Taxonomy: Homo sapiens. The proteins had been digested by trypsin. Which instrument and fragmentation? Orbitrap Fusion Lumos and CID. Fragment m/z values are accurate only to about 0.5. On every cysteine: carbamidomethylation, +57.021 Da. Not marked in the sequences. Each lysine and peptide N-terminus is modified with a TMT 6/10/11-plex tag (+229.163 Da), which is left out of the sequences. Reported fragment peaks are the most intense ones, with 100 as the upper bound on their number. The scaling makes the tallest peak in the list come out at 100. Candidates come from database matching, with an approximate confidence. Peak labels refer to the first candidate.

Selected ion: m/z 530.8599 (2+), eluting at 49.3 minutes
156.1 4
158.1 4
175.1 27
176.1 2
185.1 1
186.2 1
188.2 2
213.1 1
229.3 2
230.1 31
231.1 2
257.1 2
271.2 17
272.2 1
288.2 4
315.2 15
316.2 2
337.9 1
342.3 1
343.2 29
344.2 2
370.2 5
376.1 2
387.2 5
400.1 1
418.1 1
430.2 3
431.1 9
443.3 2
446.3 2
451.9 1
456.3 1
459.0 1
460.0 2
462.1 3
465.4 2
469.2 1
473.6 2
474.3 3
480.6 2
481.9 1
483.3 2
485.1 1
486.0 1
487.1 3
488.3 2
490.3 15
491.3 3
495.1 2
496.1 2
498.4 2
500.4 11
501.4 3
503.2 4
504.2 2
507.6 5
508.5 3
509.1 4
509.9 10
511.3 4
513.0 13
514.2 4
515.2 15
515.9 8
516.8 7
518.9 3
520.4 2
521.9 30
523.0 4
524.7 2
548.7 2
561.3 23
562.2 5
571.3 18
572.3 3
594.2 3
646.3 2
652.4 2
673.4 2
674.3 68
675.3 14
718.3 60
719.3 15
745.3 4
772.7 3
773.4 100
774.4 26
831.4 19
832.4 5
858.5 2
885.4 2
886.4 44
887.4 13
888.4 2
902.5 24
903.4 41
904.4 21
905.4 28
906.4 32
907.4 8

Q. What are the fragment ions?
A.
mz,ion
773.4,b5
674.3,b4
718.3,y6
886.4,b6
521.9,precursor-H2O^2+
343.2,b1
175.1,y1
774.4,b5 isotope
561.3,b3
571.3,y5
271.2,y2-NH3
719.3,y6 isotope
490.3,b2
315.2,a1
675.3,b4 isotope
887.4,b6 isotope
500.4,y4
387.2,y3
562.2,b3 isotope
370.2,y3-NH3
288.2,y2
158.1,y1-NH3
491.3,b2 isotope
501.4,y4 isotope
572.3,y5 isotope

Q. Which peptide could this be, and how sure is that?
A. LFALVLR
Confidence: 99%